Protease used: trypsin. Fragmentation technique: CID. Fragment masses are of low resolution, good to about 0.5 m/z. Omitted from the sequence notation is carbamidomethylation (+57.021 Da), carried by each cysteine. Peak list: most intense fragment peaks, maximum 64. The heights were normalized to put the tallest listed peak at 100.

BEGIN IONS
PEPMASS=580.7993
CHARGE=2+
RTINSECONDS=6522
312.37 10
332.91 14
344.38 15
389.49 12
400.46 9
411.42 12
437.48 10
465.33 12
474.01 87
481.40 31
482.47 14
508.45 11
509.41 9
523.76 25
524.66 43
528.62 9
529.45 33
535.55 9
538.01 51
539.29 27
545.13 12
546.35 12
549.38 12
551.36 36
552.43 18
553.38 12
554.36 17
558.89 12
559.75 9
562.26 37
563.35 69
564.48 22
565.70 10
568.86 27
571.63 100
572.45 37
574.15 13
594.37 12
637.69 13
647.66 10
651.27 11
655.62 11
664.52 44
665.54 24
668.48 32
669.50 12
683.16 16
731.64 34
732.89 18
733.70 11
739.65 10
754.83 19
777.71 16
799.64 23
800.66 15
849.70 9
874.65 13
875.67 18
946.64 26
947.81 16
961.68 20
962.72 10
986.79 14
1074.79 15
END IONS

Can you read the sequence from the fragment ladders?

Precursor m/z = 580.7993, charge = 2+, neutral mass = 1159.584 Da.

y ladder as read from the C-terminus, with water plus a proton (19.018) as the base:
y2 312.37: +293.35 = a gap (could be H + R, in either order)
y3 411.42: +99.05 = V
y4 539.29: +127.87 = K/Q
y5 668.48: +129.19 = E
y6 799.64: +131.16 = M
y7 946.64: +147.00 = F
Step from the final y ion to the whole peptide (MH+): 213.95 = a gap (could be D + V, or L/I + T, in either order)

We read the b series from the N-terminus, starting from a proton (1.007):
b? 849.70: +848.69 = a stretch of undetermined residues
b? 986.79: +137.09 = H
What is left from the last b ion to MH+ less water: 155.79 = R

Partial sequence: (213.95 Da)FME(K/Q)VHR.

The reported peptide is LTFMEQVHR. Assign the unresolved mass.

LT accounts for the 213.95 gap (calc. 214.132).
Calculated mass 1159.581 Da; observed 1159.584 Da.

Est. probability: 0.99
Identified fragments: y2+ +HR 312.37 | y3+ +V 411.42 | y4+ +Q 539.29 | y5+ +E 668.48 | y6+ +M 799.64 | y6++ 400.46 | y7+ +F 946.64 | y7++ 474.01 | y8++ +T 524.66 | b7+ 849.70 | b8+ +H 986.79 | b3-H2O+ 344.38 | precursor-H2O++ 571.63 | y5+ isotope 669.50 | y6+ isotope 800.66 | y7+ isotope 947.81